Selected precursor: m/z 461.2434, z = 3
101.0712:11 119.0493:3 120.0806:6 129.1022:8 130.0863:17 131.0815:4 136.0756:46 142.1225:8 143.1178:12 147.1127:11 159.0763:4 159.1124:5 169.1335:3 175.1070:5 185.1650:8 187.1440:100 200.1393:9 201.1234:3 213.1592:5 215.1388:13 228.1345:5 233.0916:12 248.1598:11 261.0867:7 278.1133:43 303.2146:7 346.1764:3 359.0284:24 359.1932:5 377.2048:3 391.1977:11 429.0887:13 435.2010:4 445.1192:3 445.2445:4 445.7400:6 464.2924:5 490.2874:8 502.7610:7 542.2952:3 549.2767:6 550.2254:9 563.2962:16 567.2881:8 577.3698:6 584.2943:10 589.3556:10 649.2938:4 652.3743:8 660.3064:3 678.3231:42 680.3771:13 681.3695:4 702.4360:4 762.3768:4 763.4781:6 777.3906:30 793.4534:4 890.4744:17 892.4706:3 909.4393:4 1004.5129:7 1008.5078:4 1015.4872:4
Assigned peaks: 147.1127 [y1], 303.2146 [y2], 563.2962 [y4], 678.3231 [y5], 777.3906 [y6], 890.4744 [y7], 445.7400 [y7^2+], 1004.5129 [y8], 502.7610 [y8^2+], 584.2943 [y9^2+], 215.1388 [b2], 129.1022 [y1-H2O], 130.0863 [y1-NH3], 660.3064 [y5-H2O], 187.1440 [a2], 185.1650 [internal-LV-CO], 200.1393 [internal-NL-CO], 213.1592 [internal-LV], 228.1345 [internal-NL], 278.1133 [internal-YN], 391.1977 [internal-IYN], 136.0756 [Imm-Y]
ID: TIYNLVDMERK - 0.99
Modified residues: none
Molecular formula: C60H100N16O19S
Calculated monoisotopic mass: 1380.7071 Da
Precursor mass error: +0.9 ppm
Share of listed intensity explained: 61%
Bond coverage: 8 of 10
From protein: Integrator complex subunit 13 (INTS13, Q9NVM9)
Location: 497-507
Neutral mass: 1380.708 Da
Order not fixed by the main ion series: T1-I2, M8-E9

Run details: The analysed material came from Homo sapiens. Sample details: method: Q Exactive, LC-MS/MS. Enzyme used for proteolysis: trypsin. MS/MS fragmentation: HCD.